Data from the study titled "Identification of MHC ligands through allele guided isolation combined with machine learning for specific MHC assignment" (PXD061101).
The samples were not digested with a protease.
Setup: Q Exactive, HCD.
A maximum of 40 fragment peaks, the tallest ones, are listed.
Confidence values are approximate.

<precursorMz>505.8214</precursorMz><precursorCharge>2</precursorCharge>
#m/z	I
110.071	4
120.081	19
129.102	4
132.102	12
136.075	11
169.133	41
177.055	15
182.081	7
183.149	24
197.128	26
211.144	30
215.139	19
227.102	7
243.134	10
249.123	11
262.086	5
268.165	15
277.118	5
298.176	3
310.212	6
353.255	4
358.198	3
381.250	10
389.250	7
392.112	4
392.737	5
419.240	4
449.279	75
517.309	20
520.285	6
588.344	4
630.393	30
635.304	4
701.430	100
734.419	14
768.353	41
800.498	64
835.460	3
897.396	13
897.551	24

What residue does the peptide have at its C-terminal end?
L/I, that is, leucine or isoleucine.

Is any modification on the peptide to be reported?
No modification to report.

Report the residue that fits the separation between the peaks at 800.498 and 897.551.
Gap 97.053: proline (P), residue mass 97.053.

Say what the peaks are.
132.102: y1 +L; 389.250: y3 +TR; 517.309: y4 +Q; 630.393: y5 +L; 701.430: y6 +A; 800.498: y7 +V; 897.551: y8 +P; 449.279: y8^2; 211.144: b2 +LP; 310.212: b3 +V; 381.250: b4 +A; 183.149: a2; 353.255: a4; 169.133: internal PV-CO; 197.128: internal PV; 268.165: internal PVA

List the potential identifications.
LPVALQTRL (0.95)

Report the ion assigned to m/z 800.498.
The peak at m/z 800.498 belongs to y7, i.e. the last 7 residues (VALQTRL), charge 1+.

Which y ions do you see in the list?
y1, y3, y4, y5, y6, y7 and y8.